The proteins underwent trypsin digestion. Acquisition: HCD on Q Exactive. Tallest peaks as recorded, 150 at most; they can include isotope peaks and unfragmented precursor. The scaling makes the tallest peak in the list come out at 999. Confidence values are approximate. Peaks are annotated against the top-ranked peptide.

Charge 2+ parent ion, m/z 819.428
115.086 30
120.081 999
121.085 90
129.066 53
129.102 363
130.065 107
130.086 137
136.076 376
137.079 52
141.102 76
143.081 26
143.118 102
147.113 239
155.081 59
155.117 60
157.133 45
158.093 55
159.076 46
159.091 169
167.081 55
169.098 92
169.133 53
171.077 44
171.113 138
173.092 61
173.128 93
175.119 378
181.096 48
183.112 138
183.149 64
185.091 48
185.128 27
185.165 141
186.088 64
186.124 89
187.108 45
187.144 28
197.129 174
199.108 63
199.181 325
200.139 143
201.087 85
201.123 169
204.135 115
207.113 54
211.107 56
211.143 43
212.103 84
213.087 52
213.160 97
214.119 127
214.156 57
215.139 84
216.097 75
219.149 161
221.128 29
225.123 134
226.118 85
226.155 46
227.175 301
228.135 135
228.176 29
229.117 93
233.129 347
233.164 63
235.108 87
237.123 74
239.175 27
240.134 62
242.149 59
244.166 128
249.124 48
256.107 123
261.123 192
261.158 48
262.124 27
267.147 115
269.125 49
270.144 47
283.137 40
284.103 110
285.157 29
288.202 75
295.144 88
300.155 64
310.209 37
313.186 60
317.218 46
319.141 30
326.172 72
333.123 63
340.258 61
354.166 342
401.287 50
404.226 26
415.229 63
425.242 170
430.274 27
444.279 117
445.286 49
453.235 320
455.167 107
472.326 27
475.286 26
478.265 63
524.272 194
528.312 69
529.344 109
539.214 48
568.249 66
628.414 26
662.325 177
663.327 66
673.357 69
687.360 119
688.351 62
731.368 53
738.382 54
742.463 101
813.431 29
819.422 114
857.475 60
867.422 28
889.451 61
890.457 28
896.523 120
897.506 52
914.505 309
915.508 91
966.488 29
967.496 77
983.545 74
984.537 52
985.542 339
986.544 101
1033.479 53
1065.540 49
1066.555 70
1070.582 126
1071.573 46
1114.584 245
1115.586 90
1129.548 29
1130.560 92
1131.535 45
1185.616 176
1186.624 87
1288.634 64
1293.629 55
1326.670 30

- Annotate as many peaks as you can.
  175.119 y(1), 354.166 b(3), 985.542 y(10), 453.235 b(4), 914.505 y(9), 1114.584 y(11), 524.272 b(5), 1185.616 y(12), 197.129 a(2), 425.242 a(4), 228.135 int(VGA), 225.123 b(2), 819.422 precursor(2+), 529.344 y(5), 742.463 y(7), 986.544 y(10) iso1, 915.508 y(9) iso1, 1115.586 y(11) iso1, 1186.624 y(12) iso1, 288.202 y(2), 326.172 a(3), 300.155 int(EVA), 242.149 int(GAL), 158.093 y(1)-NH3, 207.113 b(2)-H2O, 401.287 y(3), 472.326 y(4), 628.414 y(6)

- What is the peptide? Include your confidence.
  [-17.0265]-QLEVAEAGDNVGALLR
Reliability: firm, 99%

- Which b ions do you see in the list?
  b2, b3, b4 and b5.

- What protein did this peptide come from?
  Elongation factor Tu, mitochondrial (A0A674H6G8), residues 294 to 309 (other genes whose proteins hold it: 2).